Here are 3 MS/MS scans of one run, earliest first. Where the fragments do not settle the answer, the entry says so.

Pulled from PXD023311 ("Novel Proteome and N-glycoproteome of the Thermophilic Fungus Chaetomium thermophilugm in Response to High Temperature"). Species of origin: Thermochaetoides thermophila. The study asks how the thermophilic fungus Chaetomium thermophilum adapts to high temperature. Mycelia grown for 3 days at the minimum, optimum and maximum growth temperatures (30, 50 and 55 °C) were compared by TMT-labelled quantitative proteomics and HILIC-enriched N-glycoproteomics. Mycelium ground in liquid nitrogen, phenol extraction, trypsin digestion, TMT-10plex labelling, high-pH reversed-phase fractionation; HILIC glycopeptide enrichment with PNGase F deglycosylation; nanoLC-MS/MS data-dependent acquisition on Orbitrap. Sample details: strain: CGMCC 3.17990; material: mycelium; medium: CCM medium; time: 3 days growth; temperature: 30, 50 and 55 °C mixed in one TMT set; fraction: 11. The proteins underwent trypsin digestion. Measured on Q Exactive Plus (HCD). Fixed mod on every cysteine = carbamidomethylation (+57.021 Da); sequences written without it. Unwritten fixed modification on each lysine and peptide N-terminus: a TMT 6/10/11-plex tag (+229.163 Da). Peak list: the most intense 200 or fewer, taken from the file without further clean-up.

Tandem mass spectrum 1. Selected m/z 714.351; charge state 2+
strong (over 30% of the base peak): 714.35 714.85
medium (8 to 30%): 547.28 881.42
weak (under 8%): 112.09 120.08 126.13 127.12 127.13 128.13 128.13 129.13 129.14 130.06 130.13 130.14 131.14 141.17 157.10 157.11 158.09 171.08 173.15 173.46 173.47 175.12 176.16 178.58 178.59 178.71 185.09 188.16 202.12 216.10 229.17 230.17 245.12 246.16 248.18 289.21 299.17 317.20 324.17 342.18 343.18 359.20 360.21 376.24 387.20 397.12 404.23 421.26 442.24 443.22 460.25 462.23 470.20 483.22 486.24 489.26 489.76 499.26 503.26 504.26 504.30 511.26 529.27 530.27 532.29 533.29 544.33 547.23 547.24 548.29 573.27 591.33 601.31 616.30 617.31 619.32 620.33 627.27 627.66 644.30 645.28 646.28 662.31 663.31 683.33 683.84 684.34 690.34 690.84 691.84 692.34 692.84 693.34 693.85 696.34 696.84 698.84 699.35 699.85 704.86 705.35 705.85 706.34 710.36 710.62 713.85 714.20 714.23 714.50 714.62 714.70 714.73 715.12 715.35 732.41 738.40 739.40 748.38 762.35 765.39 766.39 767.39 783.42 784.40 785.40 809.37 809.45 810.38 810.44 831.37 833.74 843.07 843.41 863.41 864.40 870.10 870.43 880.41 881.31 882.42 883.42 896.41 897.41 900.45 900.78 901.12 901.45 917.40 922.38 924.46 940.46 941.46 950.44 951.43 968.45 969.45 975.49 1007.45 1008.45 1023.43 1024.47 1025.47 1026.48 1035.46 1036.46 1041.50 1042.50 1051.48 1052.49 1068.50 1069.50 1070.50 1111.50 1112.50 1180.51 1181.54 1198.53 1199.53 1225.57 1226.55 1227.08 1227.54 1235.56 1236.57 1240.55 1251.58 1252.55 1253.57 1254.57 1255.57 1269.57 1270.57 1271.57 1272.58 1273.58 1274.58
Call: SSQSFN[+0.9840]STPSR - 99%
Annotated peaks: 112.09 Imm-R-17, 120.08 Imm-F, 126.13 tag reporter, 127.12 tag reporter, 127.13 tag reporter, 128.13 tag reporter, 128.13 tag reporter, 129.13 tag reporter, 129.14 tag reporter, 130.13 tag reporter, 130.14 tag reporter, 131.14 tag reporter, 157.10 int PS-28, 157.11 y1-18, 158.09 y1-17, 175.12 y1, 185.09 int PS, 216.10 int SQ, 230.17 tag ion, 245.12 y2-17, 289.21 a1, 317.20 b1, 342.18 y3-17, 343.18 y3-17 M+1, 359.20 y3, 360.21 y3 M+1, 376.24 a2, 404.23 b2, 442.24 y4-18, 443.22 y4-17, 460.25 y4, 504.30 a3, 529.27 y5-18, 532.29 b3, 533.29 b3 M+1, 547.24 y10-18^2+, 547.28 y5, 548.29 y5 M+1, 591.33 a4, 601.31 b4-18, 619.32 b4, 620.33 b4 M+1, 644.30 y6-18, 645.28 y6-17, 646.28 y6-17 M+1, 662.31 y6, 663.31 y6 M+1, 705.35 parent-18^2+, 705.85 parent-18^2+ M+1, 706.34 parent-18^2+ M+2, 714.35 parent^2+, 738.40 a5, 739.40 a5 M+1, 748.38 b5-18, 766.39 b5, 767.39 b5 M+1, 809.37 y7, 810.38 y7 M+1, 863.41 b6-18, 881.42 b6, 882.42 b6 M+1, 883.42 b6 M+2, 896.41 y8, 897.41 y8 M+1, 940.46 a7, 941.46 a7 M+1, 950.44 b7-18, 968.45 b7, 969.45 b7 M+1, 1024.47 y9, 1025.47 y9 M+1, 1026.48 y9 M+2, 1041.50 a8, 1042.50 a8 M+1, 1051.48 b8-18, 1052.49 b8-18 M+1, 1069.50 b8, 1070.50 b8 M+1, 1111.50 y10, 1112.50 y10 M+1, 1235.56 b10-18, 1236.57 b10-18 M+1, 1253.57 b10, 1254.57 b10 M+1, 1255.57 b10 M+2

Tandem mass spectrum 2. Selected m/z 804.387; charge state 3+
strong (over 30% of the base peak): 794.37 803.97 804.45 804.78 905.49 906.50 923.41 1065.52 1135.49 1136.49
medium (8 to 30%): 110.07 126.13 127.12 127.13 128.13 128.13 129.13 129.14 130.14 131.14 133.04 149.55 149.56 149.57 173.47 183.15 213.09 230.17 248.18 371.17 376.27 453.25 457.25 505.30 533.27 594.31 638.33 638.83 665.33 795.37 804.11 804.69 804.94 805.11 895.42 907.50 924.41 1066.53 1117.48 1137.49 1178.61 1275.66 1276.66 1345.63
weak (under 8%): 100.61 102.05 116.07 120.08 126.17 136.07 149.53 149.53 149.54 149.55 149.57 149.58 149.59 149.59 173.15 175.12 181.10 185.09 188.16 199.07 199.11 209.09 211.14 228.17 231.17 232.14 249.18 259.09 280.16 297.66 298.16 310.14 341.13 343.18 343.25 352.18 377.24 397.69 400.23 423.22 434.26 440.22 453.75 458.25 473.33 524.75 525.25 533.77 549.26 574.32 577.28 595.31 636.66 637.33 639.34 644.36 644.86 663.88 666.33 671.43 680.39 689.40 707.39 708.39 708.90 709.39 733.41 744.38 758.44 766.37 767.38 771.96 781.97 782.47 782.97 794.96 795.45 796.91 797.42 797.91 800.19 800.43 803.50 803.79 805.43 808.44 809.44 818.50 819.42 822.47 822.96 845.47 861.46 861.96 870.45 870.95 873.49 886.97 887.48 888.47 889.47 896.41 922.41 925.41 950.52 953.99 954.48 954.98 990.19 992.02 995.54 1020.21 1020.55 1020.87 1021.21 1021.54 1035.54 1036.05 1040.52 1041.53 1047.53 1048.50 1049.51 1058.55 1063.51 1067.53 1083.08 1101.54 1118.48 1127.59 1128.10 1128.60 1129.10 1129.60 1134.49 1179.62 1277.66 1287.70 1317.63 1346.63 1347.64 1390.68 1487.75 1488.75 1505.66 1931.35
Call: FGACEEPDPLCPTLHGPQR as its M+1 isotope - 99%
Annotated peaks: 102.05 Imm-E, 110.07 Imm-H, 120.08 Imm-F, 126.13 tag reporter, 127.12 tag reporter, 127.13 tag reporter, 128.13 tag reporter, 128.13 tag reporter, 129.13 tag reporter, 129.14 tag reporter, 130.14 tag reporter, 131.14 tag reporter, 133.04 Imm-C(cam), 175.12 y1, 181.10 int PT-18, 183.15 int PL-28, 185.09 int PD-28, 199.11 int PT, 211.14 int PL, 213.09 int PD, 230.17 tag ion, 231.17 tag ion M+1, 259.09 int EE, 297.66 y5^2+, 298.16 y5^2+ M+1, 310.14 int PDP, 371.17 int PLC, 377.24 b1, 400.23 y3, 423.22 int PDPL, 434.26 b2, 440.22 y4-17, 453.25 y8^2+, 453.75 y8^2+ M+1, 457.25 y4, 458.25 y4 M+1, 505.30 b3, 524.75 y9-17^2+, 525.25 y9-17^2+ M+1, 533.27 y9^2+, 533.77 y9^2+ M+1, 577.28 y5-17, 594.31 y5, 595.31 y5 M+1, 637.33 a4, 638.33 y11^2+, 638.83 y11^2+ M+1, 639.34 y11^2+ M+2, 665.33 b4, 666.33 b4 M+1, 707.39 y6, 708.39 y6 M+1, 709.39 y6 M+2, 744.38 y13^2+, 766.37 a5, 767.38 a5 M+1, 794.37 b5, 795.37 b5 M+1, 808.44 y7, 809.44 y7 M+1, 887.48 y8-18, 888.47 y8-17, 889.47 y8-17 M+1, 895.42 a6, 905.49 y8, 906.50 y8 M+1, 907.50 y8 M+2, 923.41 b6, 924.41 b6 M+1, 925.41 b6 M+2, 1048.50 y9-17, 1049.51 y9-17 M+1, 1065.52 y9, 1066.53 y9 M+1, 1067.53 y9 M+2, 1117.48 b8-18, 1118.48 b8-18 M+1, 1135.49 b8, 1136.49 b8 M+1, 1137.49 b8 M+2, 1178.61 y10, 1179.62 y10 M+1, 1275.66 y11, 1276.66 y11 M+1, 1277.66 y11 M+2, 1317.63 a10, 1345.63 b10, 1346.63 b10 M+1, 1347.64 b10 M+2, 1390.68 y12, 1487.75 y13, 1488.75 y13 M+1, 1505.66 b11

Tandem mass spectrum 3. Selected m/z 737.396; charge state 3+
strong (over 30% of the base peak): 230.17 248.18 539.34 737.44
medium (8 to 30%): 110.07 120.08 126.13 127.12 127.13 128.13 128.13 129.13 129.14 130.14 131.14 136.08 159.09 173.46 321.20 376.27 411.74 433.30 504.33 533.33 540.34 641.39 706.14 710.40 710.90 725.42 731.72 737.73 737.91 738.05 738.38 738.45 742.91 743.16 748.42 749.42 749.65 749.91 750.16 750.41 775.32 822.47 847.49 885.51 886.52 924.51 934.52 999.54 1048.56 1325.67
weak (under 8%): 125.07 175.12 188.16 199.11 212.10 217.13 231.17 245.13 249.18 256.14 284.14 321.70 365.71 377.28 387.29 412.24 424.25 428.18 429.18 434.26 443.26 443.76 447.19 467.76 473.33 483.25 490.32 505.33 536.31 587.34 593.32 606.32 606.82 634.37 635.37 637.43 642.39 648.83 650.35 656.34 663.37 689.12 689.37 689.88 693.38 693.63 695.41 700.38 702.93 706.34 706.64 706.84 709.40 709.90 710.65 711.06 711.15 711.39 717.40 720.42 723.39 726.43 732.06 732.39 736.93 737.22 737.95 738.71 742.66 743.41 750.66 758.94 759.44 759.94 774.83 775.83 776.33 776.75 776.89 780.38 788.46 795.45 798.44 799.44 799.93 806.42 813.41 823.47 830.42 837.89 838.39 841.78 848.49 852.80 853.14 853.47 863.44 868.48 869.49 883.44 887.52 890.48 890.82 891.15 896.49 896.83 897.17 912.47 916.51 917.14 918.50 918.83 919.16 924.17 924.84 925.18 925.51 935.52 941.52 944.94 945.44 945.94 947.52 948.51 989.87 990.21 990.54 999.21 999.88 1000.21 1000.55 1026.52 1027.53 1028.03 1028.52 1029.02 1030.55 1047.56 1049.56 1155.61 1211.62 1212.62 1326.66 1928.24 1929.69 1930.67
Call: none found